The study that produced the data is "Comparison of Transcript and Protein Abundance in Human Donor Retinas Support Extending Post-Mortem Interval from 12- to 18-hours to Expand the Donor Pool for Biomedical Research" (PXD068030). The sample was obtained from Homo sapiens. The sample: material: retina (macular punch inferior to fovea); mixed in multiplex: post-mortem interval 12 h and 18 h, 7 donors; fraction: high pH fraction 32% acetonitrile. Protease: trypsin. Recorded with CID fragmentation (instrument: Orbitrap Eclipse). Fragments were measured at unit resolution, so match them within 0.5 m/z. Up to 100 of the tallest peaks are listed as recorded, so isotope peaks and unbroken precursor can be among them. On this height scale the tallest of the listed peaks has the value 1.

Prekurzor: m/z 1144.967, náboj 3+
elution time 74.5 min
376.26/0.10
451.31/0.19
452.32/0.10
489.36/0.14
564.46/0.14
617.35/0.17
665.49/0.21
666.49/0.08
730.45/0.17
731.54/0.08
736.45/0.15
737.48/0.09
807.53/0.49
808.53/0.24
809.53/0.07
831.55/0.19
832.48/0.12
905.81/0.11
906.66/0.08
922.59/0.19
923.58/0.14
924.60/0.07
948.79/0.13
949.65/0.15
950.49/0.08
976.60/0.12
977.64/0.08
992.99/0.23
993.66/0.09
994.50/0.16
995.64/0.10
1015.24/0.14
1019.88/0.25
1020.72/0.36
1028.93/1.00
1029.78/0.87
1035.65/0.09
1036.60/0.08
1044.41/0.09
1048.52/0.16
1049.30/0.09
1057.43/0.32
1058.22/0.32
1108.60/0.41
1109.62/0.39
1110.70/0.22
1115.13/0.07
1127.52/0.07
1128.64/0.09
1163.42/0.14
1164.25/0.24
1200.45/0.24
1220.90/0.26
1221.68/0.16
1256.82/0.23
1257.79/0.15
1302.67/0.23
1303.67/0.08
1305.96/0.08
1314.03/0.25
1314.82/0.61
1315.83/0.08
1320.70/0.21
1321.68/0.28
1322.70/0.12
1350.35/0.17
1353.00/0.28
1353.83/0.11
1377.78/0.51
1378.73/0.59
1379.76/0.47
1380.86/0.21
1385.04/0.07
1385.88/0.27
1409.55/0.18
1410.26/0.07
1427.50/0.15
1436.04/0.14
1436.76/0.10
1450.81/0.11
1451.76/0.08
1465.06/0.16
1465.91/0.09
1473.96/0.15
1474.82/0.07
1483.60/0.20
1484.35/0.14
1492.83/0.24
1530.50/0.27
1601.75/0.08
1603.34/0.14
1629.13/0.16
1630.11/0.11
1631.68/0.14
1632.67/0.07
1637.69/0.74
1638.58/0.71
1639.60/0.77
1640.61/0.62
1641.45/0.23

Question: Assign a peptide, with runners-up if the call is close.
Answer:
- [TMTpro]-AIQLTYNPDESSK[TMTpro]PNMIDAATLK[TMTpro] (confident, 99%)

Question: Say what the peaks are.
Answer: 1028.93 is b13²⁺, 1377.78 is y10, 807.53 is y5, 1108.60 is b7, 1057.43 is y14²⁺, 1314.03 is b18²⁺, 808.53 is y5 M+1, 992.99 is y13²⁺, 1302.67 is b9-H2O, 1320.70 is b9, 665.49 is y3, 922.59 is y6, 451.31 is y1, 831.55 is b5, 730.45 is b4, 617.35 is b3, 994.50 is b6, 736.45 is y4, 923.58 is y6 M+1, 489.36 is b2, 1163.42 is y16²⁺, 564.46 is y2, 832.48 is b5 M+1, 905.81 is y11²⁺, 376.26 is b1, 995.64 is b6 M+1, 1035.65 is y7, 737.48 is y4 M+1, 1303.67 is b9-H2O M+1, 666.49 is y3 M+1, 731.54 is b4 M+1, 1385.04 is b20²⁺

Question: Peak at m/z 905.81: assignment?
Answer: Identity of m/z 905.81: y11²⁺ - the last 11 residues (KPNMIDAATLK), charge 2+.

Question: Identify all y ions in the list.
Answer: y1, y2, y3, y4, y5, y6, y7, y10, y11, y13, y14 and y16.